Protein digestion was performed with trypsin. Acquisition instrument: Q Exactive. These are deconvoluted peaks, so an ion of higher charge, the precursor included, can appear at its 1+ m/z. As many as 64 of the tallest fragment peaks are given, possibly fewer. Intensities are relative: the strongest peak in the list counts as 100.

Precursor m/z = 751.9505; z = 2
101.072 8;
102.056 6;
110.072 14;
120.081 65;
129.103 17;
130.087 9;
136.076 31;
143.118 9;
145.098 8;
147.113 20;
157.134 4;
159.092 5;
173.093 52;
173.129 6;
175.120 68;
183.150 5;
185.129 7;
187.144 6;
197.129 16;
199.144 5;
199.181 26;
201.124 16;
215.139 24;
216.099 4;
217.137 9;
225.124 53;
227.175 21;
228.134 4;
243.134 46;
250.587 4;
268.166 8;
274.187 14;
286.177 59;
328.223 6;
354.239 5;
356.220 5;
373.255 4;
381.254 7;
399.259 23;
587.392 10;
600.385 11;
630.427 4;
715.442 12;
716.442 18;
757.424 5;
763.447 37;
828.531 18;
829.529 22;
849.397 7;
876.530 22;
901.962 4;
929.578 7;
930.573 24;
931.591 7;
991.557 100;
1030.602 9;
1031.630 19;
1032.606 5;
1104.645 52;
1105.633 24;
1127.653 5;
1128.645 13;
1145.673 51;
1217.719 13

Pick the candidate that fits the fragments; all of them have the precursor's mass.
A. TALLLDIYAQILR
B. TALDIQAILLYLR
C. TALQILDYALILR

Choice A, TALLLDIYAQILR.

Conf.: 0.99
Ions assigned: y8 991.557 | y1 175.120 | b3 286.177 | b2 173.093 | y9 1104.645 | y6 763.447 | imm Y 136.076 | int. LL-CO 199.181 | b4 399.259 | y7 876.530 | int. LL 227.175 | y10 1217.719 | y5 600.385 | b3-H2O 268.166 | a2 145.098 | imm Q 101.072 | b4-H2O 381.254 | int. AL 185.129 | int. AL-CO 157.134